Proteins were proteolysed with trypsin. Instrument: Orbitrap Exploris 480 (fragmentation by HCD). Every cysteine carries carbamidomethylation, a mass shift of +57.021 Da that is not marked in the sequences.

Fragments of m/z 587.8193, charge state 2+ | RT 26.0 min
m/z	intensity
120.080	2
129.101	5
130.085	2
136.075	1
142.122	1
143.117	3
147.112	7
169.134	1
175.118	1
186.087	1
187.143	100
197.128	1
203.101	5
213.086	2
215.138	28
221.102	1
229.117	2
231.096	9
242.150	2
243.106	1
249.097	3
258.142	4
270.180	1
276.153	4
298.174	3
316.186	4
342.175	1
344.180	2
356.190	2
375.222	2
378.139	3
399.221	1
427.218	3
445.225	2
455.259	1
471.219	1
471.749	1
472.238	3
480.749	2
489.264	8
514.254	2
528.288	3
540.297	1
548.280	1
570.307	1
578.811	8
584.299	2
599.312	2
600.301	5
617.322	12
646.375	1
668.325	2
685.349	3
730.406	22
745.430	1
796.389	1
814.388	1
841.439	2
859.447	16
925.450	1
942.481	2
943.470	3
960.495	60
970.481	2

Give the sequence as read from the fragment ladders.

The precursor m/z of 587.8193 at charge 2+ translates to a neutral mass of 1173.624 Da.

Beginning at water plus a proton (19.018), read the y ions from the C-terminus:
y1 147.112: +128.094 = K
y2 276.153: +129.041 = E
y3 375.222: +99.069 = V
y4 489.264: +114.042 = N
y5 617.322: +128.058 = Q
y6 730.406: +113.084 = L/I
y7 859.447: +129.041 = E
y8 960.495: +101.048 = T
What is left from the last y ion to MH+: 214.14 = a gap that could be L/I + T

The b-ion series, read from the N-terminus, with a start of 1.007 (one proton):
b2 215.138: +214.131 = a gap that could be L/I + T
b3 316.186: +101.048 = T
b4 445.225: +129.039 = E

Combined: (214.131 Da)TELQNVEK. These steps give only the mass of each gap. Any L could be I.

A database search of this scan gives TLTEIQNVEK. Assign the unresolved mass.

Gap 214.131 -> TL (214.132)
Peptide mass: 1173.624 Da (calculated).

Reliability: 99%
Ion assignments: y1-H2O+ = 129.10 | y1-NH3+ = 130.09 | y1+ = 147.11 | a2+ = 187.14 | b2-H2O+ = 197.13 | int. TE-CO = 203.10 | int. TE-H2O = 213.09 | b2+ = 215.14 | int. VE = 229.12 | int. TE = 231.10 | int. IQ = 242.15 | int. QN = 243.11 | y2-H2O+ = 258.14 | y2+ = 276.15 | b3-H2O+ = 298.17 | b3+ = 316.19 | int. QNV = 342.18 | int. LTE = 344.18 | int. IQN = 356.19 | y3+ = 375.22 | b4-H2O+ = 427.22 | b4+ = 445.23 | int. IQNV = 455.26 | int. QNVE = 471.22 | y8-H2O++ = 471.75 | y4-NH3+ = 472.24 | y8++ = 480.75 | y4+ = 489.26 | y9-H2O++ = 528.29 | b5-H2O+ = 540.30 | precursor-H2O++ = 578.81 | y5-H2O+ = 599.31 | y5-NH3+ = 600.30 | y5+ = 617.32 | y6+ = 730.41 | y7-H2O+ = 841.44 | y7+ = 859.45 | y8-H2O+ = 942.48 | y8-NH3+ = 943.47 | y8+ = 960.50